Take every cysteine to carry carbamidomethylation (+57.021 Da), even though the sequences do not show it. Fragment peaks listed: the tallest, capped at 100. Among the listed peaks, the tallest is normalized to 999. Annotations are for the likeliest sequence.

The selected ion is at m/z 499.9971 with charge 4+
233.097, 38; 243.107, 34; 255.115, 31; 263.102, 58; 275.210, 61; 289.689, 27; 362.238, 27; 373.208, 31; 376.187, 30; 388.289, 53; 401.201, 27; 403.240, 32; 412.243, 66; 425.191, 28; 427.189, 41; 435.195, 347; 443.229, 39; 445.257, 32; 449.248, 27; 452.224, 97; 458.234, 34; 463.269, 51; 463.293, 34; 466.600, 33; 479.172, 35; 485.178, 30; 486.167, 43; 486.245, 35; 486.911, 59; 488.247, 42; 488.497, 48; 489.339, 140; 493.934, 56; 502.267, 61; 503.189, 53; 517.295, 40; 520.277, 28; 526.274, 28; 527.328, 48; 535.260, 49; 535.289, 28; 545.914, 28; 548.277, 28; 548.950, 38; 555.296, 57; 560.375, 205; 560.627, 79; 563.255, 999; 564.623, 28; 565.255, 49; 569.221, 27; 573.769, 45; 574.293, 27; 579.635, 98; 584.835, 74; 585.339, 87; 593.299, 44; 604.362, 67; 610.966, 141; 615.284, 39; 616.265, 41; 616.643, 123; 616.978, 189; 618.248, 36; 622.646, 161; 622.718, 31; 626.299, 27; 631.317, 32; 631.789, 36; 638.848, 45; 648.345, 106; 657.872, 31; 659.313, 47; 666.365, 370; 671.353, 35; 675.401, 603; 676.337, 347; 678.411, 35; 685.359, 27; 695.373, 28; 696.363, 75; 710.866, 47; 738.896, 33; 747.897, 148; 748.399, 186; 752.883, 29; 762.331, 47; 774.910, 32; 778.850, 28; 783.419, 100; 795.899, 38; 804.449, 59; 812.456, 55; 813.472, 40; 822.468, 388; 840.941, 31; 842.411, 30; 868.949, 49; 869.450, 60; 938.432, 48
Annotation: {"y2": 275.210, "y3": 362.238, "y5": 604.362, "y6": 675.401, "y7": 812.456, "y8++": 463.269, "y10++": 584.835, "y11++": 666.365, "y12++": 747.897, "y13++": 783.419, "y14+++": 560.627, "y15++": 868.949, "y15+++": 579.635, "y16+++": 622.646, "b5": 503.189, "b14+++": 545.914, "y12-H2O++": 738.896, "y13-NH3++": 774.910, "b5-H2O": 485.178, "b5-NH3": 486.167, "a2": 233.097, "internal GNA": 243.107, "internal AELS": 401.201, "internal YDKI": 520.277, "y10++ M+1": 585.339, "y12++ M+1": 748.399, "y15++ M+1": 869.450}
Proposed peptides:
- MEGNAYYDKIHAELSKK: near certain
Molecular formula: C88H137N23O28S
Precursor mass error: -6.6 ppm
Share of listed intensity explained: 32%
Bonds covered: 13 of 16
Residues the ladder does not order: D8-K9, E13-L14

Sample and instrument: Sample origin: Flavobacterium sp. F52. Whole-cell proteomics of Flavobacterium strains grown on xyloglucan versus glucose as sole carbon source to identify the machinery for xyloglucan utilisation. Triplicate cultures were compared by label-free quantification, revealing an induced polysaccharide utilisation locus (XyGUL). Sample conditions: material: whole cells; medium: minimal A medium with glucose. The peptides come from proteins digested with trypsin. Run on Orbitrap Fusion.